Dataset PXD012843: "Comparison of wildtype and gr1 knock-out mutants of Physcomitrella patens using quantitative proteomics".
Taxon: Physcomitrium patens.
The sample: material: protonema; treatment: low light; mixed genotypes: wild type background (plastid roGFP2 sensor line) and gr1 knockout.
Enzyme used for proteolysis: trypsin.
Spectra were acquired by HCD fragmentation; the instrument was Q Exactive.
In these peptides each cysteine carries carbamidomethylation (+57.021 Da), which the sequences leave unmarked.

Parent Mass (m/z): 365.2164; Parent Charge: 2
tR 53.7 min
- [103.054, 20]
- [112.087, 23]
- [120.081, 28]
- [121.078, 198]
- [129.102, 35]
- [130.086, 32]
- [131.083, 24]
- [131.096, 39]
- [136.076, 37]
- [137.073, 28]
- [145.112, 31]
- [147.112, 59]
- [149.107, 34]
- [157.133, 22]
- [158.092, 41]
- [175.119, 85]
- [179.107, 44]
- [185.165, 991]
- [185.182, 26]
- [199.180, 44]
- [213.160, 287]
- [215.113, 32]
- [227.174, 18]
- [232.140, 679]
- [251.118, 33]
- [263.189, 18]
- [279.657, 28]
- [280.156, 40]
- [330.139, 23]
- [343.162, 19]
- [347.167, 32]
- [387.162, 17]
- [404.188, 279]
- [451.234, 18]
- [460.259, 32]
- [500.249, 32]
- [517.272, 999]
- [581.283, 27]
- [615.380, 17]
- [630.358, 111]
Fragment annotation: y5 = 517.272; a2 = 185.165; y2 = 232.140; b2 = 213.160; y4 = 404.188; y6 = 630.358; y1 = 175.119; IL-28 internal = 199.180; y1-17 = 158.092; y5-17 = 500.249; y2-17 = 215.113; y3 = 347.167; y3-17 = 330.139; immonium R-17 = 112.087; LGDG internal = 343.162; IL internal = 227.174; y4-17 = 387.162
Shortlist: {"VILGDGR": "98%"}
Modifications: none
Calculated mass: 728.4181 Da
Backbone bonds with an ion: 6 of 6
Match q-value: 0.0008
Order not fixed by the main ion series: none